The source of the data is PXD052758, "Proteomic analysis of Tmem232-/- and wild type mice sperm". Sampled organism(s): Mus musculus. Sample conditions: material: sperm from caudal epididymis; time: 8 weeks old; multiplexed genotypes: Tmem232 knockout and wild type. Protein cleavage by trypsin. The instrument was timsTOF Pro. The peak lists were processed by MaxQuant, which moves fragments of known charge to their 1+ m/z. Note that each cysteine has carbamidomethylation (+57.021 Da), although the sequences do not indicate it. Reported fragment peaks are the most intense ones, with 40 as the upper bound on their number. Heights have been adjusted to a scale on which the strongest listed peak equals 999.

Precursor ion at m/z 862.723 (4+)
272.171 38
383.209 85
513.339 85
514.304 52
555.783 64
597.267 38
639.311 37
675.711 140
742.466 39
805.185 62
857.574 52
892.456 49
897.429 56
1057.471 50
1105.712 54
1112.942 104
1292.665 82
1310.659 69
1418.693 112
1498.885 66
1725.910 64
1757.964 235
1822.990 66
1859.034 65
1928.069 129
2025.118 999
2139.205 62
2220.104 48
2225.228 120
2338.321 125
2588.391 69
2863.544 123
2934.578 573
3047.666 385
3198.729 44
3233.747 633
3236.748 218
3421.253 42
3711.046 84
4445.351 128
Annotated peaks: 513.339 y5, 1105.712 y10, 1757.964 y15, 1928.069 y17, 2025.118 y18, 675.711 y18^3, 2225.228 y20, 2338.321 y21, 2863.544 y26, 2934.578 y27, 3047.666 y28, 3233.747 y29, 514.304 b4, 555.783 b10^2, 383.209 b3-H2O, 1292.665 b12-H2O
Peptide: ITWLAESTHALSIPAVCVTYEHLITKPVLGK
Conf.: 0.90
Mods: only the fixed ones
Chemical formula: C159H255N39O44S
Theoretical neutral mass: 3446.8636 Da
Intensity explained: 70%
Cleavages seen: 11 of 30
Protein: Bifunctional glutamate/proline--tRNA ligase (Eprs1, Q8CGC7)
Protein positions: 607-637
Protein's organism: Mus musculus